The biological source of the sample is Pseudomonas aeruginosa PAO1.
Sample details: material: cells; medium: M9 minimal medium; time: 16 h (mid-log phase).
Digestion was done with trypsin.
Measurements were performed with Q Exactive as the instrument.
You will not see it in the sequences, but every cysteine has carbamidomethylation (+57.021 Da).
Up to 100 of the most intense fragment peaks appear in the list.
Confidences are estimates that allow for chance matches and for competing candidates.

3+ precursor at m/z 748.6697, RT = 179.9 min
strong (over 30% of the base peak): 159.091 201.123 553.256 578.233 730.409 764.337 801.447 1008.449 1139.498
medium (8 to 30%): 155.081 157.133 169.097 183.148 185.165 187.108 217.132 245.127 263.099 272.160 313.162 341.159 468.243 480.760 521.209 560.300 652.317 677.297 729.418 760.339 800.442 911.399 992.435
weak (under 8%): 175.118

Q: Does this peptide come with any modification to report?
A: No modifications to list.

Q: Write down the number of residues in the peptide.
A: 19 residues long.

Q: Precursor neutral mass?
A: 2242.987 Da, i.e. (m/z − 1.00728) × 3.

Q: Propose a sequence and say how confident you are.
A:
1. DAFMLHYNFPPFSVGECGR [0.99]

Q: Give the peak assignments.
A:
internal SV-H2O: 169.10
y1: 175.12
internal SV: 187.11
internal FP-CO: 217.13
internal FP: 245.13
y4: 521.21
y10²⁺: 553.26
y5: 578.23
y6: 677.30
y7: 764.34
y8: 911.40
b8: 992.44
y9: 1008.45
b9: 1139.50

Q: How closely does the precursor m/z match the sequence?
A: With a calculated m/z of 748.6716, the error comes to -2.5 ppm.

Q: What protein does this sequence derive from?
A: Polyribonucleotide nucleotidyltransferase (pnp, Q9HV59), residues 375 to 393.

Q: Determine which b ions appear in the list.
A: b8 and b9.

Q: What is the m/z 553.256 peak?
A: Ion: y10²⁺. m/z: 553.256. Corresponds to the last 10 residues (PPFSVGECGR), charge 2+.